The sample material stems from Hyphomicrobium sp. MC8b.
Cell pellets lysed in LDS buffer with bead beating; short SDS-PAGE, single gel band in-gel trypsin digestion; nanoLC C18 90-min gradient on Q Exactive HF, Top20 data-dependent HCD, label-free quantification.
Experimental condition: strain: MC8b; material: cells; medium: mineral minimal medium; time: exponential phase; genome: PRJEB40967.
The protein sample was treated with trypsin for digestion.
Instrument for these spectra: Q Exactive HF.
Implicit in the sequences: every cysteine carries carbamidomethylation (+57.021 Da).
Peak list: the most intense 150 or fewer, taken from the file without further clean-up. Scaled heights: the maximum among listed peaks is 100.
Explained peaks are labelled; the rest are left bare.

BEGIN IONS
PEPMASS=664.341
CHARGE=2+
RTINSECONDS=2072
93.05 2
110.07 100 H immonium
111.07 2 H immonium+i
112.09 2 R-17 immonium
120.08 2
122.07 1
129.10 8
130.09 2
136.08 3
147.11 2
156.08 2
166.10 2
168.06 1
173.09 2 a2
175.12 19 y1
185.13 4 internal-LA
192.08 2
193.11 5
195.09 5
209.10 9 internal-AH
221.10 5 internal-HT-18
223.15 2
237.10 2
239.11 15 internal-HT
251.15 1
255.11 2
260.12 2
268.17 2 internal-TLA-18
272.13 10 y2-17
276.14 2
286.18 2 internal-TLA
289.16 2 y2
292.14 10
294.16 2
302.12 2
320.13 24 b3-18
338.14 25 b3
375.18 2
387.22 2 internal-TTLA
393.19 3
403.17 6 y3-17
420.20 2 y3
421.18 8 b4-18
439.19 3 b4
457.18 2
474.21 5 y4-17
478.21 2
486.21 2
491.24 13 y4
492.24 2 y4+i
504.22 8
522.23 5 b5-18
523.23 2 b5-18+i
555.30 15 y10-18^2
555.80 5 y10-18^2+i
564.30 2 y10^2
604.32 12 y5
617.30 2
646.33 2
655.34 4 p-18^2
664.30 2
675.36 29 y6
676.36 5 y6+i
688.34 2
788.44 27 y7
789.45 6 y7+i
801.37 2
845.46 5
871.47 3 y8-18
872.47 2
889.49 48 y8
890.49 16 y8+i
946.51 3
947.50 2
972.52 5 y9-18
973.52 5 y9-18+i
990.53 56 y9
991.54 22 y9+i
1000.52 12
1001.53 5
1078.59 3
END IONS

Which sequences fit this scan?
EAHTTLAIAMNR
Assignment confidence: almost certain, 99%
Other possibilities: -

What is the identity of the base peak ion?
The m/z 110.07 peak is H immonium, meaning the immonium ion of histidine.

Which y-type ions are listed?
y1, y2, y3, y4, y5, y6, y7, y8, y9 and y10.